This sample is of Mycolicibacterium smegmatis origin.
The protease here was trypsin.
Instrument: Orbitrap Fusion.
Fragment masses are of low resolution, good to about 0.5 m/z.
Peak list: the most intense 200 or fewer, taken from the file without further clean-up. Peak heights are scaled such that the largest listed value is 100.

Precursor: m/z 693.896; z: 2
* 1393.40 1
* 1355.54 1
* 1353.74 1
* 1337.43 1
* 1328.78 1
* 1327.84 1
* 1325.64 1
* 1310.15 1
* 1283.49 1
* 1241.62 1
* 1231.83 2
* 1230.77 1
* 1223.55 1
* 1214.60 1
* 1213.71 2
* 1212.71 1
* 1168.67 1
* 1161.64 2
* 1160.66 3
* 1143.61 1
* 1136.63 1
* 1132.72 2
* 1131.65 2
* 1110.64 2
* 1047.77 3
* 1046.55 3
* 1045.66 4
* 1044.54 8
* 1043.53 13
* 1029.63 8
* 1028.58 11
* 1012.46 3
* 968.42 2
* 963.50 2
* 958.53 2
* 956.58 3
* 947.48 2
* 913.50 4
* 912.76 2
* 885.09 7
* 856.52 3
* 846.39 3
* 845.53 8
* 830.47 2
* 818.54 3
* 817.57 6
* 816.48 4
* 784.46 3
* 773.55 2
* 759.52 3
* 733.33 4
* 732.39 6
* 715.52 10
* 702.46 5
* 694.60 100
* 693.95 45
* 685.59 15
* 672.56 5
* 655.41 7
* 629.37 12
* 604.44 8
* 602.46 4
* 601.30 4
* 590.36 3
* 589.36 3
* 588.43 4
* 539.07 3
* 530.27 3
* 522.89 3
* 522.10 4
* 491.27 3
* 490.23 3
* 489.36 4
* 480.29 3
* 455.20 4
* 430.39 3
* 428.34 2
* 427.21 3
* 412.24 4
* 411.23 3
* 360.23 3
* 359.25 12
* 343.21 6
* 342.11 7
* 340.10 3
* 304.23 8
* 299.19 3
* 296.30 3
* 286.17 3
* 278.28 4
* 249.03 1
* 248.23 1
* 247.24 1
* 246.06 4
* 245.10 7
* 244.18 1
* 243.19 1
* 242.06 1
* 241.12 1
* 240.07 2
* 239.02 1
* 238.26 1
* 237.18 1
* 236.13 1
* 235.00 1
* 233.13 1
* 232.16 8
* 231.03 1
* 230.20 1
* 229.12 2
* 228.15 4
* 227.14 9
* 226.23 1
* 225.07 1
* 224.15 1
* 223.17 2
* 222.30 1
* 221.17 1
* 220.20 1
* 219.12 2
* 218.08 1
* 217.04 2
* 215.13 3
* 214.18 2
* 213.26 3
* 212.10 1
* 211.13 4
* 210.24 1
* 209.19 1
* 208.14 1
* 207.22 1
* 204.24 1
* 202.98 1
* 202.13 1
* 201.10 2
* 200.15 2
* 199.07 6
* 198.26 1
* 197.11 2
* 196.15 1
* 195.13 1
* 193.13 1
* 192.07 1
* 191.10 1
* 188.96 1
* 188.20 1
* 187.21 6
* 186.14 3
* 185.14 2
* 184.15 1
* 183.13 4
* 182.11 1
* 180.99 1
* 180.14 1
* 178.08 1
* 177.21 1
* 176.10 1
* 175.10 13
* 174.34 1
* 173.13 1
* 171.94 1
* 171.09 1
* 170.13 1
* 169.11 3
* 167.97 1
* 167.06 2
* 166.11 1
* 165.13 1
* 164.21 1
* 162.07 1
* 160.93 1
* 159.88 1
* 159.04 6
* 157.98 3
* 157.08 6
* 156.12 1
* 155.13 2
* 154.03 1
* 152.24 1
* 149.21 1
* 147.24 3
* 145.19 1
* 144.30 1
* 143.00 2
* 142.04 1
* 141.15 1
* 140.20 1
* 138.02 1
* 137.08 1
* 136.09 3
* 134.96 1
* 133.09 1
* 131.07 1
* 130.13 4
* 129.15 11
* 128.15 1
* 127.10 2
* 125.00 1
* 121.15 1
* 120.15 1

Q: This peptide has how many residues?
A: Residue count: 12.

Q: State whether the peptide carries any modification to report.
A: No modifications to list.

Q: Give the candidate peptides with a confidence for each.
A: RVVFVNPTDIAR (confidence 99%)

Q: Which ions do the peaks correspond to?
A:
120.15: imm(F)
129.15: a1
157.08: y1-H2O
175.10: y1
359.25: y3
360.23: y3 isotope
601.30: b5
715.52: b6
913.50: b8
1028.58: b9
1029.63: b9 isotope
1131.65: y10
1132.72: y10 isotope
1230.77: y11

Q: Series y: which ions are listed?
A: y1, y3, y10 and y11.